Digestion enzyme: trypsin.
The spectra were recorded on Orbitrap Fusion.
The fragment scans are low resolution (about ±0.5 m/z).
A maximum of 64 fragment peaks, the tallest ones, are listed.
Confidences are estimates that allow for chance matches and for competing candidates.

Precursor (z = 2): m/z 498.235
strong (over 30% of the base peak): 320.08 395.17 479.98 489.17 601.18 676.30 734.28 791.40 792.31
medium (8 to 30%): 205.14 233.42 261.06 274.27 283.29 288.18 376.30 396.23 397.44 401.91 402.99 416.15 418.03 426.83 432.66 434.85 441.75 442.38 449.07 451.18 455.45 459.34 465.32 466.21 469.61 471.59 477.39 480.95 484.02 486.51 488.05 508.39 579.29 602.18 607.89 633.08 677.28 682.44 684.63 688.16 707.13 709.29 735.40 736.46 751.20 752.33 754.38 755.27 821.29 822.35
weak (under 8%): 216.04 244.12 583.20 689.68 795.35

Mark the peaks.
395.17  y3+
508.39  y4+
579.29  y5+
676.30  y6+
791.40  y7+
205.14  b2+
320.08  b3+
601.18  b6+
821.29  b8+
583.20  b6-H2O+
489.17  precursor-H2O++
396.23  y3+ isotope
602.18  b6+ isotope
677.28  y6+ isotope
822.35  b8+ isotope

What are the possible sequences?
GM[Oxidation]DPALGYR (confident)